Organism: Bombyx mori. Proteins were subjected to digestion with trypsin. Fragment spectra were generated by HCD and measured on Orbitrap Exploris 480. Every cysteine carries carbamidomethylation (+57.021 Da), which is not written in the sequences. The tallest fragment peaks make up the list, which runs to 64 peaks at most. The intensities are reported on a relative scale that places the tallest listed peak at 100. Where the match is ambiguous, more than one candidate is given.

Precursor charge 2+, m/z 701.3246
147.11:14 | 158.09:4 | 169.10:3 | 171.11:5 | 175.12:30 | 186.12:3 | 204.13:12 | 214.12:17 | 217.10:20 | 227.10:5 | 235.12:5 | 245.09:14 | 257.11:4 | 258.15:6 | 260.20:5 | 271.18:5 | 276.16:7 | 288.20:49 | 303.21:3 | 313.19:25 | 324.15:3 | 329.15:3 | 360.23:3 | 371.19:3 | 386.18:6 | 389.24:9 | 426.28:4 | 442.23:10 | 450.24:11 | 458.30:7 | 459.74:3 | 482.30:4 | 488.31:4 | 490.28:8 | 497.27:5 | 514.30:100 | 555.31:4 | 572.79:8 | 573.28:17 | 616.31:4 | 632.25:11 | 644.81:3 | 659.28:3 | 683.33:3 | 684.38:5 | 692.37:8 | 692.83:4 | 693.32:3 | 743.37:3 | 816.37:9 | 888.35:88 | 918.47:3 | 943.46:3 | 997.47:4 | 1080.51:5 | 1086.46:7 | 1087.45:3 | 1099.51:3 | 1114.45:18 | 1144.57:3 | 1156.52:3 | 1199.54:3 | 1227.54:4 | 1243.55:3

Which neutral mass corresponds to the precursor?
Neutral mass: 1400.635 Da; formula: (m/z − 1.00728) × 2.

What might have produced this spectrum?
[Acetyl]-VDMDRNDPELR (confidence 0.99)

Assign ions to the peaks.
175.12 = y1 | 288.20 = y2 | 514.30 = y4 | 743.37 = y6 | 450.24 = y7++ | 573.28 = y9++ | 257.11 = b2 | 888.35 = b7 | 1114.45 = b9 | 1227.54 = b10 | 158.09 = y1-NH3 | 271.18 = y2-NH3 | 497.27 = y4-NH3 | 997.47 = y8-NH3 | 1243.55 = y10-NH3 | 1086.46 = a9 | 1199.54 = a10 | 227.10 = int PE | 386.18 = int DRN